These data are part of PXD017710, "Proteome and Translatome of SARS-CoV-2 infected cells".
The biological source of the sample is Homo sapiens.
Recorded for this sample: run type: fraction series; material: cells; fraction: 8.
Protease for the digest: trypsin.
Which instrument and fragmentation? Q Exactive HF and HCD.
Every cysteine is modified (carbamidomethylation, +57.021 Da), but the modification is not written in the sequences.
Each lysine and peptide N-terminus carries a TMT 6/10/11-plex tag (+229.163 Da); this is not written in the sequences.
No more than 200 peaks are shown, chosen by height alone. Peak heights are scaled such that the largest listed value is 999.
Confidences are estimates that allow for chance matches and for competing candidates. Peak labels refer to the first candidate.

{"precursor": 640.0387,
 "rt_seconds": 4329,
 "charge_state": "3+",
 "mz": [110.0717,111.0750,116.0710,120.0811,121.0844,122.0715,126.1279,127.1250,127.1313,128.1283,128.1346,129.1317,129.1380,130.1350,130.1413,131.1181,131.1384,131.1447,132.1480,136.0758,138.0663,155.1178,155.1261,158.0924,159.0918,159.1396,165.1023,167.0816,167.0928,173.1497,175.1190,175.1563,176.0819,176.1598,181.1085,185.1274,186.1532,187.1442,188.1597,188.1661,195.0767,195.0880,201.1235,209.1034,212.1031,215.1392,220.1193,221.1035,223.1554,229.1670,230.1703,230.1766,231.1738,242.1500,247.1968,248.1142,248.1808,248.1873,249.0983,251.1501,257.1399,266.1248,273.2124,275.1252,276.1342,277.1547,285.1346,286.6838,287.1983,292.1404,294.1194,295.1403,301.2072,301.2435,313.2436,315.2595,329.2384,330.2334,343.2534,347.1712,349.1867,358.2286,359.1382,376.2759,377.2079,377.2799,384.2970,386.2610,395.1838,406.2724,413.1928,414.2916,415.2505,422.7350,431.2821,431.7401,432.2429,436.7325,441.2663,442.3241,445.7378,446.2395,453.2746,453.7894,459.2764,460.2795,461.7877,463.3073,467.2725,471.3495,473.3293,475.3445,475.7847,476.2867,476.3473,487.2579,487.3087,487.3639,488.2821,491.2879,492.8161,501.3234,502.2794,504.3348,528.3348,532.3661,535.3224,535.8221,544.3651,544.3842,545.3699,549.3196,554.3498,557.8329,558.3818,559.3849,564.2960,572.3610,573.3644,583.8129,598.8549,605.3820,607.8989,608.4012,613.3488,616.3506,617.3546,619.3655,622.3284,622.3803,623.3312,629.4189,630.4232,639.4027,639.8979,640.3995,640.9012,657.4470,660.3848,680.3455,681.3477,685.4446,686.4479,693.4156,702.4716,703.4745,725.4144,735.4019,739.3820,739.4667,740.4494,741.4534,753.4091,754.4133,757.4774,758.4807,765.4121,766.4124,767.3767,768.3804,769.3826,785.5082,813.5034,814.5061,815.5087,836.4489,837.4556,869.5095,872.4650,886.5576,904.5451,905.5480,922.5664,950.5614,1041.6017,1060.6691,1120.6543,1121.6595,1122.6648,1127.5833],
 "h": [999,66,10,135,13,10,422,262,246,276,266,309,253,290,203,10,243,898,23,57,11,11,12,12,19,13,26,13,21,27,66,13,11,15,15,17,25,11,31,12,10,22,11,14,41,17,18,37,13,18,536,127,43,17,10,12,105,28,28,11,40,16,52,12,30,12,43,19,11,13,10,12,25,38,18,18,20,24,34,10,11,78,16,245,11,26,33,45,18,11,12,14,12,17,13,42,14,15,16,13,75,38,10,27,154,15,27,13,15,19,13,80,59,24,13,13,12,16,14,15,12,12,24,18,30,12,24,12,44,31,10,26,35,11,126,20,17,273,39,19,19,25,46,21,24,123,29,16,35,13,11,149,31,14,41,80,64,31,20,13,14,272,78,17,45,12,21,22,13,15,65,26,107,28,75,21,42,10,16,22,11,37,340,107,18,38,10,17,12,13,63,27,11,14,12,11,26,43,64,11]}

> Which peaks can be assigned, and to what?
376.2759 (y1 +K) | 475.3445 (y2 +V) | 622.3803 (y3 +M(ox)) | 693.4156 (y4 +A) | 358.2286 (b1 +Q) | 459.2764 (b2 +T) | 572.3610 (b3 +L) | 685.4446 (b4 +I) | 813.5034 (b5 +Q) | 950.5614 (b6 +H) | 475.7847 (b6^2) | 549.3196 (b7^2 +F) | 613.3488 (b8^2 +Q) | 558.3818 (y3-CH4SO) | 629.4189 (y4-CH4SO) | 757.4774 (y5-CH4SO) | 904.5451 (y6-CH4SO) | 1041.6017 (y7-CH4SO) | 441.2663 (b2-H2O) | 554.3498 (b3-H2O) | 467.2725 (b6-NH3^2) | 330.2334 (a1) | 431.2821 (a2) | 544.3651 (a3) | 657.4470 (a4) | 785.5082 (a5) | 922.5664 (a6) | 187.1442 (int(TL-CO)) | 215.1392 (int(TL)) | 242.1500 (int(IQ)) | 257.1399 (int(HF-CO)) | 266.1248 (int(QH)) | 276.1342 (int(FQ)) | 285.1346 (int(HF)) | 347.1712 (int(FQA)) | 413.1928 (int(QHF)) | 110.0717 (immonium H) | 120.0811 (immonium F) | 230.1703 (intact tag) | 126.1279 (tag reporter) | 127.1250 (tag reporter) | 127.1313 (tag reporter) | 128.1283 (tag reporter) | 128.1346 (tag reporter) | 129.1317 (tag reporter) | 129.1380 (tag reporter) | 130.1350 (tag reporter) | 130.1413 (tag reporter) | 131.1384 (tag reporter) | 131.1447 (tag reporter) | 111.0750 (immonium H 13C) | 121.0844 (immonium F 13C) | 132.1480 (tag reporter 13C) | 231.1738 (intact tag 13C) | 377.2799 (y1 13C) | 460.2795 (b2 13C) | 476.2867 (b6^2 13C) | 476.3473 (y2 13C) | 545.3699 (a3 13C) | 559.3849 (y3-CH4SO 13C) | 573.3644 (b3 13C) | 630.4232 (y4-CH4SO 13C) | 686.4479 (b4 13C) | 758.4807 (y5-CH4SO 13C) | 814.5061 (b5 13C) | 815.5087 (b5 13C2) | 905.5480 (y6-CH4SO 13C)

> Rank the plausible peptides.
QTLIQHFQAM(ox)VK
Chance of being right: 99%

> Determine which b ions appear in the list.
b1, b2, b3, b4, b5, b6, b7 and b8.

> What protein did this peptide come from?
Amyloid beta precursor like protein 2 (APLP2, Q06481), residues 428 to 439.

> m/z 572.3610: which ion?
Peak at m/z 572.3610, assigned b3: the first 3 residues (QTL), charge 1+.

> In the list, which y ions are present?
y1, y2, y3 and y4.